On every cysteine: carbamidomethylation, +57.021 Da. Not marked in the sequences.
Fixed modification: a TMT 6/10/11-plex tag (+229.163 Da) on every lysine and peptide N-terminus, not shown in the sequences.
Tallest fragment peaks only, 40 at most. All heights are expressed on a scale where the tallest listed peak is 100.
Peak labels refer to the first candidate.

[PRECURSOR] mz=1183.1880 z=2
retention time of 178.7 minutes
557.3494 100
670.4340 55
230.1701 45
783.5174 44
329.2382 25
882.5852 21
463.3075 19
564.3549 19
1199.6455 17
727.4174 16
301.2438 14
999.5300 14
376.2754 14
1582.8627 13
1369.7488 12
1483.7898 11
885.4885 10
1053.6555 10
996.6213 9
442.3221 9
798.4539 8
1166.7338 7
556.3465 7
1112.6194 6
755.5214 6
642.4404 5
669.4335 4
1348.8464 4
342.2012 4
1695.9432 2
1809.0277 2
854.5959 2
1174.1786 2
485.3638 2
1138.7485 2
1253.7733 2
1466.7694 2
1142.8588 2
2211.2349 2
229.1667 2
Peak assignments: 230.1701 = intact tag | 301.2438 = a1 | 329.2382 = b1 | 342.2012 = internal-LDL | 376.2754 = y1 | 442.3221 = b2 | 463.3075 = y2 | 557.3494 = b3 | 564.3549 = y3 | 642.4404 = a4 | 670.4340 = b4 | 727.4174 = y4 | 755.5214 = a5 | 783.5174 = b5 | 798.4539 = y5 | 854.5959 = a6 | 882.5852 = b6 | 885.4885 = y6 | 996.6213 = b7 | 999.5300 = y7 | 1053.6555 = b8 | 1112.6194 = y8 | 1166.7338 = b9 | 1174.1786 = precursor-18(2+) | 1199.6455 = y9 | 1253.7733 = b10 | 1348.8464 = b11-18 | 1369.7488 = y11 | 1466.7694 = y12-17 | 1483.7898 = y12 | 1582.8627 = y13 | 1695.9432 = y14 | 1809.0277 = y15
Candidate: VLDLIVNGISINSAYTSK
Conf.: confident
Monoisotopic mass: 2364.3670 Da | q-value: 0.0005 | Protein match: Plasma membrane calcium-transporting ATPase 4 (ATP2B4, P23634) | Location: 500-517 | Protein's organism: Homo sapiens

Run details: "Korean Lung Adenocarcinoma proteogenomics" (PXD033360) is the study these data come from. The material is from Homo sapiens. Conditions of this sample: material: lung tissue; clinical group: never-smoker lung adenocarcinoma without EGFR or ALK alteration; extract: tryptic peptides, high-pH reversed-phase fraction, global proteome; fraction: 7. The digestion used trypsin. Instrument: Q Exactive; fragmentation: HCD.